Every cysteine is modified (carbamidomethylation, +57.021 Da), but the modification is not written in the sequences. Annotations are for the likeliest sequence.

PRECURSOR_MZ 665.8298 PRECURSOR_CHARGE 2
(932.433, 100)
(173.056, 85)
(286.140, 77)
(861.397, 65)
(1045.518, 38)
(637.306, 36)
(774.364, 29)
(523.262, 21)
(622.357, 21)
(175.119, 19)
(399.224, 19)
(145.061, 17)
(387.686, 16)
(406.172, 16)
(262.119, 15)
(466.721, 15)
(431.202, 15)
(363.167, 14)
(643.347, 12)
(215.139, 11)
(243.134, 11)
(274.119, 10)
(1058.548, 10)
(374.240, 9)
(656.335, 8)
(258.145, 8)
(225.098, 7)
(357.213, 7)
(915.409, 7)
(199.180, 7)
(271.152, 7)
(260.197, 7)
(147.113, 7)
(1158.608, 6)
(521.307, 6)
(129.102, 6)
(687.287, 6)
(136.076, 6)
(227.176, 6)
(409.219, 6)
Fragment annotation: 175.12: y1 +R | 409.22: y3 +YA | 523.26: y4 +N | 637.31: y5 +N | 774.36: y6 +H | 387.69: y6(2+) | 861.40: y7 +S | 431.20: y7(2+) | 932.43: y8 +A | 466.72: y8(2+) | 1045.52: y9 +L | 1158.61: y10 +L | 173.06: b1 +[Carbamyl]-E | 286.14: b2 +L | 399.22: b3 +L | 915.41: y8-NH3 | 145.06: a1 | 258.15: a2 | 199.18: LL-CO internal | 225.10: SH internal | 227.18: LL internal | 136.08: imm. Y
Ranked matches:
#1 [Carbamyl]-ELLASHNNYAR (99%)
Modified residues: carbamylation on the N-terminus | Error: +1.9 ppm | Bond coverage: 9 of 10 | Species: Homo sapiens

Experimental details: Derived from Homo sapiens. Sample details: clinical group: histologically normal; time: adult; material: monocytes; extract: basic reversed-phase peptide fractionation; method: basic reversed-phase fractionation, LTQ Orbitrap Elite; fraction: 17. Ions fragmented via HCD.